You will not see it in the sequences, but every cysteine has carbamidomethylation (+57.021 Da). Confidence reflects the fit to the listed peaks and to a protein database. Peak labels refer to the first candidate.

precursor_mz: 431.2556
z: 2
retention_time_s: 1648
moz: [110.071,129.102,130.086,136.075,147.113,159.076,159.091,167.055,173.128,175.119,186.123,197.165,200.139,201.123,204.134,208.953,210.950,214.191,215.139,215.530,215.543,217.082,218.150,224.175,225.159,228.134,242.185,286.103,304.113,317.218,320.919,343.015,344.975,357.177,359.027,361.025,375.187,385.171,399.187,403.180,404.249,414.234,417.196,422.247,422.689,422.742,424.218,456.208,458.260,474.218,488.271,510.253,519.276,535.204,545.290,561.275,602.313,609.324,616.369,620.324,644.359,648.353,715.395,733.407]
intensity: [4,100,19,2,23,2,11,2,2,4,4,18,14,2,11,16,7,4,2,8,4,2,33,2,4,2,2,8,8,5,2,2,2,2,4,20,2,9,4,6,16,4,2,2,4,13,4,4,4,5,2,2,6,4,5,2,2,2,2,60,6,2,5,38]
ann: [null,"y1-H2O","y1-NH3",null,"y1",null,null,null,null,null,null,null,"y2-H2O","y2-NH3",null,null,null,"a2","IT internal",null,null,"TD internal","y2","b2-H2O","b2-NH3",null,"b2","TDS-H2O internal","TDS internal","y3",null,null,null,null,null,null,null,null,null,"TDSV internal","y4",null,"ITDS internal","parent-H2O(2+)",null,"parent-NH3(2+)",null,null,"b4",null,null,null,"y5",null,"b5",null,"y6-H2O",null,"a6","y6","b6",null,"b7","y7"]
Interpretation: KITDSVAK [almost certain]
Elemental formula: C37H68N10O13
Error: -0.1 ppm
Backbone bonds with an ion: 7 of 7
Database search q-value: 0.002
Order not fixed by the main ion series: none

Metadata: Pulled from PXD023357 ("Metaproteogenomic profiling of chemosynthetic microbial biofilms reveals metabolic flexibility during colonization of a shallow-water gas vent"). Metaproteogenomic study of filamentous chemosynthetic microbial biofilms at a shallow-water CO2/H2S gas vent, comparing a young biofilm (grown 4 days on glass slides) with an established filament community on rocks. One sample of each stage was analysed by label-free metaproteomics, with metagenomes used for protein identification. Sample conditions: organism: microbial mat metagenome (Epsilon- and Gammaproteobacteria); material: filamentous microbial biofilm; setting: shallow-water marine gas vent, about 3 m depth; extract: total protein, Laemmli buffer and urea, in-gel trypsin digest; method: label-free nanoLC-MS/MS, C18, Q Exactive HF, data-dependent acquisition. Protease for the digest: trypsin.